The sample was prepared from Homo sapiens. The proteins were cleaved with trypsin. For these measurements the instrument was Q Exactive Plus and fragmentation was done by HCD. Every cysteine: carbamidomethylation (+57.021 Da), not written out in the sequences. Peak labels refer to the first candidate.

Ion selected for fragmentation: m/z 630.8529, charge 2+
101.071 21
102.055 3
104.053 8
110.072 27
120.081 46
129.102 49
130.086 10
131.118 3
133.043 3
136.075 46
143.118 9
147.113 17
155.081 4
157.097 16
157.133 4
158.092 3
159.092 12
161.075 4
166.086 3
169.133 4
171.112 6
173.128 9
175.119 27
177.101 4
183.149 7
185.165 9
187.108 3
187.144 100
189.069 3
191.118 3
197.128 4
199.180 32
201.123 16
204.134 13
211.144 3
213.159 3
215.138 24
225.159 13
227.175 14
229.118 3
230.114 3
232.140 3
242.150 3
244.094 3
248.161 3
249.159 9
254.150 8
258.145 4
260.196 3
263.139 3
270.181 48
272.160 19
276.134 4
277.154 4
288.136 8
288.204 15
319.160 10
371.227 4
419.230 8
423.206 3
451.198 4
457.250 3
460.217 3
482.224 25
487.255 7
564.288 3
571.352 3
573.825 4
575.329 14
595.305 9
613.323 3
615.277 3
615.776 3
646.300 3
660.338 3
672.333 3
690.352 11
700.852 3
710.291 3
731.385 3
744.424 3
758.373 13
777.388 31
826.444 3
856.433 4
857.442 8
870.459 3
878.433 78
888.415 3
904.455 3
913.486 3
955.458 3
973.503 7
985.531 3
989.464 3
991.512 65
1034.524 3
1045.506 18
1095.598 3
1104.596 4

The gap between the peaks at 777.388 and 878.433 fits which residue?
The gap comes to 101.045. The residue that fits is threonine (T), residue mass 101.048.

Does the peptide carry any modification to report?
No, none to report.

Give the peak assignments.
y1 166.086
y4 419.230
y5 575.329
y6 690.352
y7 777.388
y8 878.433
y9 991.512
y10 1104.596
b2 157.097
b3 270.181
b6 571.352
b11 1095.598
y9-H2O 973.503
y9-H2O 2+ 487.255
a2 129.102
internal-PGV 254.150
internal-TSDR 460.217
F immonium 120.081

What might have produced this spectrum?
GVILTSDRPGVF (almost certain)